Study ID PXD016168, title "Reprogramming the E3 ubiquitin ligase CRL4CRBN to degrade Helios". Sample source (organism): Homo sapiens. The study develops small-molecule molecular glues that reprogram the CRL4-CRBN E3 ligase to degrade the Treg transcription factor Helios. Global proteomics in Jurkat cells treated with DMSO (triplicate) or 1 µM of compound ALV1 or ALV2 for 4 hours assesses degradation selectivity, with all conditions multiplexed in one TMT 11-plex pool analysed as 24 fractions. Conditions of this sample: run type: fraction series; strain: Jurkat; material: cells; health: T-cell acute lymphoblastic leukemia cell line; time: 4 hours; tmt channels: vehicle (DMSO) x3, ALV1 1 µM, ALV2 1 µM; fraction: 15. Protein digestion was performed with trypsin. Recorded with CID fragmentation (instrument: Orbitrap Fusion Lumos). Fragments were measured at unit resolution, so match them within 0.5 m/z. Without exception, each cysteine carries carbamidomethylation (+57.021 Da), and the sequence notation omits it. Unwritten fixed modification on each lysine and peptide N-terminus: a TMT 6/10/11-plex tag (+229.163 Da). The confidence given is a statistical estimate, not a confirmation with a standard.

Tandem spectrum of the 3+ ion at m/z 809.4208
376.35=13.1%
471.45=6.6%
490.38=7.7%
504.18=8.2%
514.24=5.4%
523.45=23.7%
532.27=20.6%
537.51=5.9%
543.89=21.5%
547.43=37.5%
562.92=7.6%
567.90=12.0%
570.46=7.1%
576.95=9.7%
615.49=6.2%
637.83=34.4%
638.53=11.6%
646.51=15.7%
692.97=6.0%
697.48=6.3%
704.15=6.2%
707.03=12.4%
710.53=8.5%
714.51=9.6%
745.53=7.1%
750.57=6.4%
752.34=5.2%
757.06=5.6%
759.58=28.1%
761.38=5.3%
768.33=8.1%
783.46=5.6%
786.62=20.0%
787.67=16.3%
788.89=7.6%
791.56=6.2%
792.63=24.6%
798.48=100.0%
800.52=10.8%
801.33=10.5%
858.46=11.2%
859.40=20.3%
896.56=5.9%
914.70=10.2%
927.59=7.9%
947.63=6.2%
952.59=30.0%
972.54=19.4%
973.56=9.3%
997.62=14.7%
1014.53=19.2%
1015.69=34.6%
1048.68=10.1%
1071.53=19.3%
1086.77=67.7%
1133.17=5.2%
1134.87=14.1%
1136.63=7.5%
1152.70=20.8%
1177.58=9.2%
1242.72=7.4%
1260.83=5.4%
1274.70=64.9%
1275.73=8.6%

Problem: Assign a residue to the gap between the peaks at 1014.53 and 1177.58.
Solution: The distance between the peaks is 163.05, which fits the residue mass of tyrosine (Y), 163.06.

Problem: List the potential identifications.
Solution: SLGQVSLTHPYSECDFK
Confidence in the match: near certain, 99%
Other possibilities: none

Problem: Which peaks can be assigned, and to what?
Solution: 798.48 [y4], 1274.70 [y8], 1015.69 [b8], 637.83 [y8^2+], 952.59 [b15^2+], 523.45 [y2], 1152.70 [b9], 1014.53 [y6], 997.62 [b8-H2O], 376.35 [y1], 567.90 [b9-H2O^2+], 638.53 [y3], 914.70 [b7], 576.95 [b9^2+], 714.51 [b5], 1177.58 [y7], 1275.73 [y8 isotope], 927.59 [y5], 750.57 [b12^2+], 615.49 [b4], 896.56 [b7-H2O], 783.46 [b6-H2O], 757.06 [y10^2+]

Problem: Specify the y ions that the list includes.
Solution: y1, y2, y3, y4, y5, y6, y7, y8 and y10.

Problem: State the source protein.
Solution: Microtubule-actin cross-linking factor 1, isoforms 1/2/3/4/5 (MACF1, Q9UPN3), residues 2882 to 2898.

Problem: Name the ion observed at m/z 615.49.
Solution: m/z 615.49 is labelled b4, which refers to the first 4 residues (SLGQ), charge 1+.

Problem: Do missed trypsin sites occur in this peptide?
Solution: None were missed.